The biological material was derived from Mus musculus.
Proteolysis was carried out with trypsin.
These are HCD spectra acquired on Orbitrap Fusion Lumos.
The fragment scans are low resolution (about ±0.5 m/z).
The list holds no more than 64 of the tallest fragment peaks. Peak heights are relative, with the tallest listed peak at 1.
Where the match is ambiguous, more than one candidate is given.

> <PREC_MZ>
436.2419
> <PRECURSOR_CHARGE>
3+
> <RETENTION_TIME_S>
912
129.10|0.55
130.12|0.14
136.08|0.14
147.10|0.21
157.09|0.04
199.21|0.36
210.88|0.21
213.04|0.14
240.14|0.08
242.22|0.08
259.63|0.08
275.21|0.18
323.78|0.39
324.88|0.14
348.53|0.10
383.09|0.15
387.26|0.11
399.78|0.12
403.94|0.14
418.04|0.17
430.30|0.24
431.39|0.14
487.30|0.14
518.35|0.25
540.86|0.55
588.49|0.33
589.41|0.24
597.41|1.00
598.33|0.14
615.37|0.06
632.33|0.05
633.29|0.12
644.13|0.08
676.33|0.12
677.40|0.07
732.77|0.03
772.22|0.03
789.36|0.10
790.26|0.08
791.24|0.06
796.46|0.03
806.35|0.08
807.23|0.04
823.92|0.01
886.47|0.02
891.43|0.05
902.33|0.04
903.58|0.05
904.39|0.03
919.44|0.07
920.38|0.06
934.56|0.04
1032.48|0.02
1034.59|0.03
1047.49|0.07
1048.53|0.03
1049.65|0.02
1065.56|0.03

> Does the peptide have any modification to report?
No, none.

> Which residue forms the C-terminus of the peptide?
Lysine [K].

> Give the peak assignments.
147.10 y1
275.21 y2
518.35 y4
259.63 y4^2+
633.29 y5
796.46 y6
540.86 y8^2+
597.41 y9^2+
789.36 b6
903.58 b7
1032.48 b8
129.10 y1-18
615.37 y5-18
588.49 y9-18^2+
886.47 b7-17
199.21 a2
430.30 prec-18^3+
136.08 Y immonium
904.39 b7 isotope

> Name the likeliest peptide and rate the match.
LLRQYDNEKK, 99%

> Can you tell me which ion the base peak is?
Ion y9^2+ is the peak at m/z 597.41: the last 9 residues (LRQYDNEKK), charge 2+.

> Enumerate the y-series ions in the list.
y1, y2, y4, y5, y6, y8 and y9.

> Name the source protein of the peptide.
Formin-like protein 2 (Fmnl2, A2APV2), residues 51 to 60; number of other genes with the same peptide: 1.

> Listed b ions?
b6, b7 and b8.